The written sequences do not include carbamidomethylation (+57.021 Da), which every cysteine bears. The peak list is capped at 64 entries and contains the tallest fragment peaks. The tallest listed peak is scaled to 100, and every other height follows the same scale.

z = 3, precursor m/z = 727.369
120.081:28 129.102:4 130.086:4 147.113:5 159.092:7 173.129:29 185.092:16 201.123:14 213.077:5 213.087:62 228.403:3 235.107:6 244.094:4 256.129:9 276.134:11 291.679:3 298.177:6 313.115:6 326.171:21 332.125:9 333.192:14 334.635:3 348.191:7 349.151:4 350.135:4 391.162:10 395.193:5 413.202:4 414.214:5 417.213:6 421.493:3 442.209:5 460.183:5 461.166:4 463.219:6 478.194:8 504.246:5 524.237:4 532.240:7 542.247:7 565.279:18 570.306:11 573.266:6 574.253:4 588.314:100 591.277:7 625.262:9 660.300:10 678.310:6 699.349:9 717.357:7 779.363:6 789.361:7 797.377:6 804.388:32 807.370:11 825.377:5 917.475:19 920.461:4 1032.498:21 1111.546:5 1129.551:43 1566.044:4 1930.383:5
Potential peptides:
- SIFQDSFLIPDISEPGTWK - 99%
Calculated mass: 2179.0837 Da | Share of listed intensity explained: 85% | Bond coverage: 13 of 18 | Precursor neutral mass: 2179.085 Da | Specificity: one end was not made by the enzyme
Ions assigned:
y5	588.314
int(PD)	213.087
y10	1129.551
y7	804.388
a2	173.129
imm(F)	120.081
y9	1032.498
int(IPD)	326.171
y8	917.475
y10 2+	565.279
int(PD-CO)	185.092
y2	333.192
b2	201.123
y5-H2O	570.306
b7-H2O	807.370
int(FQ)	276.134
b6-H2O	660.300
int(FQD)	391.162
y6-H2O	699.349
int(PGT)	256.129
int(DSF-H2O)	332.125
int(FQDS)	478.194
b3	348.191
y6	717.357
int(PDISE)	542.247
imm(W)	159.092
b5	591.277
int(SF)	235.107
b6	678.310
int(DSFL)	463.219
b5-H2O	573.266
y3-NH3	417.213
int(PGTW)	442.209
y1	147.113
int(IFQD)	504.246
b7	825.377
y10-H2O	1111.546
int(DSF)	350.135
int(QD)	244.094
y1-NH3	130.086
b5-NH3	574.253
int(PDIS)	413.202
y1-H2O	129.102

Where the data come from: Protease: trypsin. Spectrometer: Q Exactive.